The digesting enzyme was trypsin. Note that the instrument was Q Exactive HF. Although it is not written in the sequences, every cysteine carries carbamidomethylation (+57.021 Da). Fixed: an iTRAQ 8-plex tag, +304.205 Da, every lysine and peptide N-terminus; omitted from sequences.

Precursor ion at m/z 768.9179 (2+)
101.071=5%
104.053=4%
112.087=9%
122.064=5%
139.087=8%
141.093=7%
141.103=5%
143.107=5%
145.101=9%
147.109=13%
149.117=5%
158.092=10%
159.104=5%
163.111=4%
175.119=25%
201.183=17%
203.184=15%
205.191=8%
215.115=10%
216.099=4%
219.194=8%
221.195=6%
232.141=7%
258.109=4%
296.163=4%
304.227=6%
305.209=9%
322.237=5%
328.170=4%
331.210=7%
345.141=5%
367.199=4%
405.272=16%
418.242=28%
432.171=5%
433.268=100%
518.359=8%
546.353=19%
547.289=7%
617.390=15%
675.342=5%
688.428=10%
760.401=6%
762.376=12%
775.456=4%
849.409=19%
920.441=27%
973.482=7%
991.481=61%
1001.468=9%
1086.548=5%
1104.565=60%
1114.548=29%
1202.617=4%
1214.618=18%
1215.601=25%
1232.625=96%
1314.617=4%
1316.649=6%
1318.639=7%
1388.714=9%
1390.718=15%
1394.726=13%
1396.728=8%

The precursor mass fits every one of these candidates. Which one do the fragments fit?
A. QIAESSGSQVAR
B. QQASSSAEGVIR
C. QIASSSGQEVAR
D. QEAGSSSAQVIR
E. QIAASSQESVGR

It's E: QIAASSQESVGR.

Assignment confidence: 99%
Annotation: 433.268 is b1 | 991.481 is y10 | 1104.565 is y11 | 418.242 is y4 | 920.441 is y9 | 175.119 is y1 | 849.409 is y8 | 546.353 is b2 | 405.272 is a1 | 617.390 is b3 | 762.376 is y7 | 215.115 is y2-NH3 | 158.092 is y1-NH3 | 688.428 is b4 | 112.087 is immonium R-NH3 | 518.359 is a2 | 232.141 is y2 | 547.289 is y5 | 973.482 is y10-H2O | 331.210 is y3 | 760.401 is prec-NH3++ | 1086.548 is y11-H2O | 345.141 is internal SQE | 675.342 is y6 | 101.071 is immonium Q | 432.171 is internal SSQE | 216.099 is internal SQ | 775.456 is b5 | 258.109 is internal QE